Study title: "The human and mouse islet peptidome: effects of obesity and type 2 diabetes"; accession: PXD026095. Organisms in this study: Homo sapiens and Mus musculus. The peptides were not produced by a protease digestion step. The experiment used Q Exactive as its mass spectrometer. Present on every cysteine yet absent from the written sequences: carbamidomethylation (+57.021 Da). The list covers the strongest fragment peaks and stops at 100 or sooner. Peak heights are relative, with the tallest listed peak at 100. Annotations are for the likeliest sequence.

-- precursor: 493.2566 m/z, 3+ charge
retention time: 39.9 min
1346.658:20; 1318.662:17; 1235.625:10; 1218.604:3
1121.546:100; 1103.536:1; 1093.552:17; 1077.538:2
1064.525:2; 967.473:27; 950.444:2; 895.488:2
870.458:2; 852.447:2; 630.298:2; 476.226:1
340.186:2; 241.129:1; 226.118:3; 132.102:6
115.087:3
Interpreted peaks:
m/z 132.102: y1
m/z 852.447: b7
m/z 967.473: b8
m/z 1064.525: b9
m/z 1121.546: b10
m/z 1218.604: b11
m/z 1346.658: b12
m/z 340.186: y3-NH3
m/z 241.129: b2-NH3
m/z 950.444: b8-NH3
m/z 1103.536: b10-H2O
m/z 1093.552: a10
m/z 1318.662: a12
m/z 226.118: internal PQ
m/z 476.226: internal GFRD
Peptide: TRAYGFRDPGPQL - 99%
Theoretical neutral mass: 1476.7474 Da
Explained intensity: 91%
Protein match: Chromogranin-A (Chga, P26339)
Residues: 390-402
Organism: Mus musculus